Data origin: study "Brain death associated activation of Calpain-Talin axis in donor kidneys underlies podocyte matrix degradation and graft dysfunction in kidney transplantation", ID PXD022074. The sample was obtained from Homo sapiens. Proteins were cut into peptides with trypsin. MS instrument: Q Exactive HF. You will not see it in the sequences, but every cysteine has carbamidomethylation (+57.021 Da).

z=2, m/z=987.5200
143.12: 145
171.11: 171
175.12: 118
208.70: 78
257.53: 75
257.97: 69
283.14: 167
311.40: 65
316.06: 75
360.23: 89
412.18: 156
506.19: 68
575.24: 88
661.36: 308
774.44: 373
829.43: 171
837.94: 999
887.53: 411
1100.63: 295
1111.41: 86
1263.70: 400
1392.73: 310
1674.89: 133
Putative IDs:
- GLEPGQEYNVLLTAEKGR 99%
Mods: none | Calculated monoisotopic mass: 1973.0218 Da | Share of listed intensity explained: 88% | Bond coverage: 10 of 17 | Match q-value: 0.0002 | Source protein: Tenascin (TNC, P24821) | Neutral mass: 1973.025 Da
Peaks accounted for:
y15^2 837.94
y8 887.53
y11 1263.70
y7 774.44
y12 1392.73
y6 661.36
y10 1100.63
y15-NH3^2 829.43
b2 171.11
int PGQ 283.14
int EPGQ 412.18
a2 143.12
y15 1674.89
y1 175.12
y3 360.23